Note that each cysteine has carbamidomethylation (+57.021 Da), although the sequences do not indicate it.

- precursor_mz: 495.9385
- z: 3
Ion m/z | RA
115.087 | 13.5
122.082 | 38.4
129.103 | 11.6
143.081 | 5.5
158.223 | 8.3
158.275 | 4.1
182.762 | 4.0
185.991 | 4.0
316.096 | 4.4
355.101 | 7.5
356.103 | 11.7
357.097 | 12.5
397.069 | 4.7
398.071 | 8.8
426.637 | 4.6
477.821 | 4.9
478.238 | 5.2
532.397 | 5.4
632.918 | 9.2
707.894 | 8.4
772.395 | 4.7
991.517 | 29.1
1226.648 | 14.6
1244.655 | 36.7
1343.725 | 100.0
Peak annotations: y10 (1244.655); y11 (1343.725); y12 2+ (707.894); b2 (143.081); y10-H2O (1226.648); a2 (115.087)
Suggested sequence: AAVEENKKAQLER (favoured, 70%) / none of these (outside chance, 30%)
Observed mass: 1484.794 Da

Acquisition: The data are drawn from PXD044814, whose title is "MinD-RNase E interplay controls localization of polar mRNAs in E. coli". Sample origin: Escherichia coli. Protease used: trypsin. The mass spectrometer was Q Exactive Plus. Note that fragments of known charge are reported as if singly charged.